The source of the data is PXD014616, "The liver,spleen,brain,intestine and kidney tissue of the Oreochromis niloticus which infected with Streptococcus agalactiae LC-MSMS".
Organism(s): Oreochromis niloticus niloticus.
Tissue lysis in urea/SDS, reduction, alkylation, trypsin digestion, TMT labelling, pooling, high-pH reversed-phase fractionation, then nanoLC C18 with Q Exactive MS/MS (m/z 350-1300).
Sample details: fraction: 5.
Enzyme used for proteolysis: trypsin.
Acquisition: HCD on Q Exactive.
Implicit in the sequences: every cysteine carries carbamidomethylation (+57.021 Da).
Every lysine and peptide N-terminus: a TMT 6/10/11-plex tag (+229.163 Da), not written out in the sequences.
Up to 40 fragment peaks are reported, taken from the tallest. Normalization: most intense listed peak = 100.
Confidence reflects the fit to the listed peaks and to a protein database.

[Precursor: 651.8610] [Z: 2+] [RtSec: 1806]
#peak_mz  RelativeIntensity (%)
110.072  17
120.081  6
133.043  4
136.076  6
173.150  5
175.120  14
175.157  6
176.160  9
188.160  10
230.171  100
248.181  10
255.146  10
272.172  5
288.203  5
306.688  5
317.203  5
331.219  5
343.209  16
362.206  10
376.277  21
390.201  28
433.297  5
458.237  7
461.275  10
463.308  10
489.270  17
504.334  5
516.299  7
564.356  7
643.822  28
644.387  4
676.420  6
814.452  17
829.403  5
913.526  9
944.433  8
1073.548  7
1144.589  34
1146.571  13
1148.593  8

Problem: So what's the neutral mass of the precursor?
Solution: 1301.707 Da, i.e. (m/z − 1.00728) × 2.

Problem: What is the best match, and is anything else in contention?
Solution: CVYSTSK
Certainty: high

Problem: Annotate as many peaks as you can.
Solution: 376.277 is y1, 463.308 is y2, 564.356 is y3, 814.452 is y5, 913.526 is y6, 390.201 is b1, 489.270 is b2, 362.206 is a1, 461.275 is a2, 133.043 is Imm-C(cam), 136.076 is Imm-Y, 230.171 is cleaved tag

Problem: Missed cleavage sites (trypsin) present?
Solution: None present.

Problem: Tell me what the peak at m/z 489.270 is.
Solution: The peak at m/z 489.270 is b2: the first 2 residues (CV), charge 1+.

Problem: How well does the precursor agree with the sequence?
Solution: Compared with the calculated m/z (651.8600), the error amounts to +1.5 ppm.